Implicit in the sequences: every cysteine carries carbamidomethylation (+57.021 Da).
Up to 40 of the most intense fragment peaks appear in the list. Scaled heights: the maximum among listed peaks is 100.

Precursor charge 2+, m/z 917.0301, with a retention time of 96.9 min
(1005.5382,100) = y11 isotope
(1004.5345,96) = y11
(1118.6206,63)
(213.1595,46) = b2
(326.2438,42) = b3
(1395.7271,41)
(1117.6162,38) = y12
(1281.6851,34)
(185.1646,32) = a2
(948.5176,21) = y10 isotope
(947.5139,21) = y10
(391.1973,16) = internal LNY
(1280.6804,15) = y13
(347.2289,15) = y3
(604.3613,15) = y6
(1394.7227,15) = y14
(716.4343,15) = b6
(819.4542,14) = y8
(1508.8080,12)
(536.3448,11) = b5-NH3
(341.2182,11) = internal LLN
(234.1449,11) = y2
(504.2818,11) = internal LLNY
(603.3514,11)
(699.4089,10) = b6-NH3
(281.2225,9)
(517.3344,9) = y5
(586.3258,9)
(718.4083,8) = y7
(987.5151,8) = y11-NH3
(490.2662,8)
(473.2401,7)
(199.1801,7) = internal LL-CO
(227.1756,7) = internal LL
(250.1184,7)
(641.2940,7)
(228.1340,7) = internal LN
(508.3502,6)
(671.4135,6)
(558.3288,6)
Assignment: VLLLNYIGGATNSGILSK
Reliability: 0.99
Next best: none
Formula: C83H141N21O25
Calculated mass: 1832.0407 Da
Precursor mass error: +2.7 ppm
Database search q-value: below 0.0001
Protein: Protoporphyrinogen oxidase (KIW84_064321, A0A9D5A5Z7)
Protein positions: 429-446
Order not shown by the fragments: V1-L2, G9-A10, G14-I15, S17-K18

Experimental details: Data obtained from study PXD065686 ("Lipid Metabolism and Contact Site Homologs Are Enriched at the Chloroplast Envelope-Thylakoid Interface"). Sample species: Lathyrus oleraceus. The sample: material: chloroplast membrane fraction; extract: sucrose gradient membrane fraction, in-gel tryptic digest. The sample was digested using trypsin. Mass spectrometer used: Orbitrap Eclipse.